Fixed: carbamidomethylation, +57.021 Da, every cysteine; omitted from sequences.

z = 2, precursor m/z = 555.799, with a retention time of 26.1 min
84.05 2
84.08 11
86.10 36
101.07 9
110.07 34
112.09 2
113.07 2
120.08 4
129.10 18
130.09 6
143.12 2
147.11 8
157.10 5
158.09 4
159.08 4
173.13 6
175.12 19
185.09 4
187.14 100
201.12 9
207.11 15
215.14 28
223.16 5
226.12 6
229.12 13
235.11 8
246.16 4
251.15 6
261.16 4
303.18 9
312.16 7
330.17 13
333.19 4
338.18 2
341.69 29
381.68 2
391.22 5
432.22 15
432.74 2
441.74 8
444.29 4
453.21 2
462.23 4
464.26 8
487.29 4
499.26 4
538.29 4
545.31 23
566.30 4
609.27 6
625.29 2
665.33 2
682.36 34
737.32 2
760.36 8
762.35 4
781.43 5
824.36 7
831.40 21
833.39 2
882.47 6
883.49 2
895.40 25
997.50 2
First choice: LDTVHIEGAR
Reliability: 99%
Chemical formula: C47H79N15O16 | Theoretical neutral mass: 1109.5829 Da | Share of listed intensity explained: 47% | Bond coverage: 9 of 9 | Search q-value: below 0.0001 | Protein's organism: Paracoccus denitrificans | Observed mass: 1109.583 Da | Order not shown by the fragments: none
What each peak is: Imm-E-H2O = 84.05, Imm-L/I = 86.10, Imm-H = 110.07, Imm-R-NH3 = 112.09, y1-NH3 = 158.09, y1 = 175.12, a2 = 201.12, int HI-CO = 223.16, b2 = 229.12, y2 = 246.16, int HI = 251.15, y3 = 303.18, b3-H2O = 312.16, b3 = 330.17, int TVH = 338.18, y6²⁺ = 341.69, y7²⁺ = 391.22, y4 = 432.22, y8-H2O²⁺ = 432.74, y8²⁺ = 441.74, int DTVH = 453.21, y9²⁺ = 499.26, a5 = 538.29, y5 = 545.31, b5 = 566.30, y6-NH3 = 665.33, y6 = 682.36, y7 = 781.43, y8 = 882.47, y9 = 997.50
Probably mixed in: TIASQM[Oxidation]ESAR (2+), giving b2 = 215.14, y3 = 333.19, y4 = 462.23, y6 = 737.32, y7 = 824.36, y8 = 895.40

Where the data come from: Taxonomy: Paracoccus denitrificans PD1222. Experimental condition: strain: PD1222; material: cells; time: mid-exponential phase; extract: SDS lysate, tryptic peptides (SP3). The peptides come from proteins digested with trypsin. MS instrument: Q Exactive.